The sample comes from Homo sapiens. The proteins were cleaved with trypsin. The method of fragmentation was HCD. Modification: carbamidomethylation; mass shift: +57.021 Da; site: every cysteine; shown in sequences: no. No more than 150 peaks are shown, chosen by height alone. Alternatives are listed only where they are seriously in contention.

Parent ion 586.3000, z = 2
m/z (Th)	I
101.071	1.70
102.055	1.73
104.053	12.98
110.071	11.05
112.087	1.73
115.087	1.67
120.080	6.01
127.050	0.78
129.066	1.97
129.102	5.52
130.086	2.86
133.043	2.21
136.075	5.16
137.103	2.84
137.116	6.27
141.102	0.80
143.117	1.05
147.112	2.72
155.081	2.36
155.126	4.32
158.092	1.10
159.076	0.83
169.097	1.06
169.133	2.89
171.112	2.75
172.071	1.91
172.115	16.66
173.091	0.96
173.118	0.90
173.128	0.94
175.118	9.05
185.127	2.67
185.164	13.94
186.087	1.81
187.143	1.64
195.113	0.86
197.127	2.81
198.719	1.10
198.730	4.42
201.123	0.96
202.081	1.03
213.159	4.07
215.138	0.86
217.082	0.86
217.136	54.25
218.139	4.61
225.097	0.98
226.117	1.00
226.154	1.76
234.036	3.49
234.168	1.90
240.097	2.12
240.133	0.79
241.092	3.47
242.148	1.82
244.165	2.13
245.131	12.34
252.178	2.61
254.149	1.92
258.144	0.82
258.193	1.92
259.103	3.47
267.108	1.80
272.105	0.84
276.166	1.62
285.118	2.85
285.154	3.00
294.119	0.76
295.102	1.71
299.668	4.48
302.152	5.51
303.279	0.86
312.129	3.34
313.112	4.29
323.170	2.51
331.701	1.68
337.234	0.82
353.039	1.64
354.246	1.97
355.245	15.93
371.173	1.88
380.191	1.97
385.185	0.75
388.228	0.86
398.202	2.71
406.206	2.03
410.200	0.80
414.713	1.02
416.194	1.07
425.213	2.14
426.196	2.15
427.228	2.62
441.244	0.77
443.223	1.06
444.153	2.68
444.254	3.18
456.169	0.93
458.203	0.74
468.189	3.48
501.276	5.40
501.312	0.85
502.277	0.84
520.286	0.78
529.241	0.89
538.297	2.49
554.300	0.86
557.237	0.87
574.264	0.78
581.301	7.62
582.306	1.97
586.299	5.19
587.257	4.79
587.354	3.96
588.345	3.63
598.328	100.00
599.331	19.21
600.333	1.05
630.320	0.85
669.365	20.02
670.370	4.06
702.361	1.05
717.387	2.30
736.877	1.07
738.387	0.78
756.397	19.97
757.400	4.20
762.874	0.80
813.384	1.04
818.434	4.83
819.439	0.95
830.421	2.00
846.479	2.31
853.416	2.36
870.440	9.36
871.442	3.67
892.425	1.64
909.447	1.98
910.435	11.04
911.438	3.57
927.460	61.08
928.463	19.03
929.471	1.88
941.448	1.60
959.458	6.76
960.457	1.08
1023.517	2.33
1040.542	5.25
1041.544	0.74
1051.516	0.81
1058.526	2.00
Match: MLGNSAPGPATR
ID confidence: strong
Modifications: none
Molecular formula: C48H82N16O16S
Theoretical neutral mass: 1170.5815 Da
Error: +3.3 ppm
Matched intensity: 65%
Bond coverage: 10 of 11
Residues the ladder does not order: P9-A10
Peak labels: 104.053: Imm-M | 112.087: Imm-R-NH3 | 141.102: AP-CO internal | 143.117: LG-CO internal | 155.081: PG internal | 158.092: y1-NH3 | 159.076: SA internal | 169.097: AP internal | 171.112: LG internal | 172.071: GN internal | 173.091: AT internal | 175.118: y1 | 202.081: NS internal | 217.136: a2 | 218.139: a2 isotope | 226.117: APG internal | 241.092: GNS-H2O internal | 245.131: b2 | 259.103: GNS internal | 276.166: y2 | 285.154: LGN internal | 299.668: y6++ | 302.152: b3 | 323.170: APGP internal | 416.194: b4 | 427.228: y4-NH3 | 444.254: y4 | 501.276: y5 | 502.277: y5 isotope | 557.237: b6-NH3 | 574.264: b6 | 581.301: y6-NH3 | 582.306: y6-NH3 isotope | 586.299: precursor++ | 598.328: y6 | 599.331: y6 isotope | 600.333: y6 2nd isotope | 669.365: y7 | 670.370: y7 isotope | 738.387: y8-H2O | 756.397: y8 | 757.400: y8 isotope | 853.416: y9-NH3 | 870.440: y9 | 871.442: y9 isotope | 909.447: y10-H2O | 910.435: y10-NH3 | 911.438: y10-NH3 isotope | 927.460: y10 | 928.463: y10 isotope | 929.471: y10 2nd isotope | 1023.517: y11-NH3 | 1040.542: y11 | 1041.544: y11 isotope